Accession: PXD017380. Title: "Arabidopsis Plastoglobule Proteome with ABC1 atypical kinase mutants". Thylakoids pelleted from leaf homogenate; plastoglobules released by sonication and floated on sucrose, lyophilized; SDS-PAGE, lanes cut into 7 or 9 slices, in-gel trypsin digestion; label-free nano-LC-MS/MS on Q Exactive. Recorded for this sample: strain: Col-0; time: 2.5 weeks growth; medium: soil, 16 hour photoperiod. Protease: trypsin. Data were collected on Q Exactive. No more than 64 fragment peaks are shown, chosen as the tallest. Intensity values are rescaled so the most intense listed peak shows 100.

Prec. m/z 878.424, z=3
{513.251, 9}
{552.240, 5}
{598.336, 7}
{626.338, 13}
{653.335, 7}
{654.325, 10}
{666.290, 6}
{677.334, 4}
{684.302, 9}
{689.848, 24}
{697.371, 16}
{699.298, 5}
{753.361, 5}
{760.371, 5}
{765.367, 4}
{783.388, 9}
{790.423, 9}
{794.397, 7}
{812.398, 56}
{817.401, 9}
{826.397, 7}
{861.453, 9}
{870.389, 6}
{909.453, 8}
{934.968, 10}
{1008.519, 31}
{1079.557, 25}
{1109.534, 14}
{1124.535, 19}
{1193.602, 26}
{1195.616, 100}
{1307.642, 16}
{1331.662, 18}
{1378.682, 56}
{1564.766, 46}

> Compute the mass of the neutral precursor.
Multiplying (m/z − 1.00728) by 3 gives a neutral mass of 2632.250 Da.

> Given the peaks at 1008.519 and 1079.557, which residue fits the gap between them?
Peak-to-peak difference 71.038; matches alanine (A), residue mass 71.037.

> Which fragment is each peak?
1378.68: b13+ | 812.40: b7+ | 1564.77: b14+ | 1008.52: b9+ | 1193.60: b11+ | 1079.56: b10+ | 689.85: b13++ | 1124.54: b20++ | 1307.64: b12+ | 697.37: b6+ | 626.34: b5+ | 654.33: b12++ | 817.40: b15-H2O++ | 513.25: b4+ | 909.45: b8+ | 598.34: a5+ | 826.40: b15++ | 794.40: b7-H2O+ | 753.36: y21+++

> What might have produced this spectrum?
  LFDHLADPVANNAWSYATNFVPGN: 99%